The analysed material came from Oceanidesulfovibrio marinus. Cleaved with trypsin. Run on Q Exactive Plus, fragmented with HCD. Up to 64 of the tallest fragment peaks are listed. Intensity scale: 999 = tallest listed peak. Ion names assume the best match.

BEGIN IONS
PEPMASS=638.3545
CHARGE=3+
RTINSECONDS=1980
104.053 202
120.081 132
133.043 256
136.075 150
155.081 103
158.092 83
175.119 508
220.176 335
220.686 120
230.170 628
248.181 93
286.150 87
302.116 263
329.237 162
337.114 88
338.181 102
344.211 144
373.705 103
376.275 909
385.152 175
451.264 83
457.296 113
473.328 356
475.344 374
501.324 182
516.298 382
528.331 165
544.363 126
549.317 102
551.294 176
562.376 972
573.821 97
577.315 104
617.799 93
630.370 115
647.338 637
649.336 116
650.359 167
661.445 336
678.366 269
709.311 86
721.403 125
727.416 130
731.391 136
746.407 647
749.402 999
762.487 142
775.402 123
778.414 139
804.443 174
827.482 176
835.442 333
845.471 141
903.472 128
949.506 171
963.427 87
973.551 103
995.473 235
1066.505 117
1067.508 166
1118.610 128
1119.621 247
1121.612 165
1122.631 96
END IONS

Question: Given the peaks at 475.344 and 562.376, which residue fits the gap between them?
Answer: Between the peaks lies a gap of 87.032, matching serine (S), for which the residue mass is 87.032.

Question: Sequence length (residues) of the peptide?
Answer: 14 amino acid residues.

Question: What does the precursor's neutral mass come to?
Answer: Computed: 1912.042 Da. Method: (m/z − 1.00728) × 3.

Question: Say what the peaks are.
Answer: 104.053 = imm M; 120.081 = imm F; 230.170 = cleaved tag; 302.116 = internal-PGM[+15.9949]; 376.275 = y1; 475.344 = y2; 544.363 = y3-H2O; 549.317 = a3; 562.376 = y3; 573.821 = y9-H2O++; 577.315 = b3; 661.445 = y4; 678.366 = b4; 721.403 = a5; 731.391 = b5-H2O; 749.402 = b5; 762.487 = y5; 903.472 = b7

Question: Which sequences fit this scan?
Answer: [+229.1629]-FAETAPGM[+15.9949]TTVSVK[+229.1629]
Estimated confidence: firm, 99%

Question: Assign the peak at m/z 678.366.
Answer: The peak at m/z 678.366 belongs to b4, i.e. the first 4 residues (FAET), charge 1+.

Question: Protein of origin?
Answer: DUF3568 family protein (DQK91_10785, A0A6P1ZHF4), residues 90 to 103.

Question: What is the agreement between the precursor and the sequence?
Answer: Calculated m/z 638.3533 implies an error of +1.8 ppm.

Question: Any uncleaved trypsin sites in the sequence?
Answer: No site was missed.